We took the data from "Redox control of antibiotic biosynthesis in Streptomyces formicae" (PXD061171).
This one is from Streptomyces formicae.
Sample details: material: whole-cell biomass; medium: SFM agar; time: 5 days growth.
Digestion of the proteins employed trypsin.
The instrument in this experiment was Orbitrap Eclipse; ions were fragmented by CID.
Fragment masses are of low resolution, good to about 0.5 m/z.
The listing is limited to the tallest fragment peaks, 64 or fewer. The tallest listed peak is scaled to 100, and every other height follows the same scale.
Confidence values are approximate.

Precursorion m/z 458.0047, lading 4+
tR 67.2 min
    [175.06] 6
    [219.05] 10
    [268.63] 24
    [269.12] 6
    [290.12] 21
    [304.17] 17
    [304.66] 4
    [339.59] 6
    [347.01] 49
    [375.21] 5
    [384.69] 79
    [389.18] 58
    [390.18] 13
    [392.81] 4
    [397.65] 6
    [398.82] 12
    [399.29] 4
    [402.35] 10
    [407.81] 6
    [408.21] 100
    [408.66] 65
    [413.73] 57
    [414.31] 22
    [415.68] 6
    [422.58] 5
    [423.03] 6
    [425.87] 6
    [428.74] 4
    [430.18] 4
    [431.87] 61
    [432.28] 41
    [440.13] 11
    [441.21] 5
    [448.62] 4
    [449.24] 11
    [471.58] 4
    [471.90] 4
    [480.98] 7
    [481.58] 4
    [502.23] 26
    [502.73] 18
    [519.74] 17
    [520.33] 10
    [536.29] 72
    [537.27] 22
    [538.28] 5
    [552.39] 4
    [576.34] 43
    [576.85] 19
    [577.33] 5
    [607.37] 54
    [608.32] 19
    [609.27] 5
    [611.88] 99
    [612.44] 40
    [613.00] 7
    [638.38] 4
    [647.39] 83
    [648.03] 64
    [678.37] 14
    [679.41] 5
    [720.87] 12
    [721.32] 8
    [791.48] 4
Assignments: b8^2 = 611.88 | b9^2 = 647.39 | b7^3 = 384.69 | y4 = 536.29 | y3 = 389.18 | b4^2 = 413.73 | y5 = 607.37 | b6^3 = 347.01 | b7^2 = 576.34 | b9^3 = 432.28 | y9^2 = 502.23 | y4^2 = 268.63 | y4 M+1 = 537.27 | y2 = 290.12 | y5 M+1 = 608.32 | y5^2 = 304.17 | b6^2 = 519.74 | y6 = 678.37 | y3 M+1 = 390.18 | b10^2 = 720.87 | y1 = 175.06 | y6^2 = 339.59 | y6 M+1 = 679.41 | y7 = 791.48
Match: [+304.2071]-LRDHPDLAAFVDR
Estimated confidence: very strong
Mods: a TMTpro tag on the N-terminus; Calculated mass: 1827.9916 Da; Error: -1.1 ppm; Share of listed intensity explained: 59%; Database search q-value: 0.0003; Precursor neutral mass: 1827.990 Da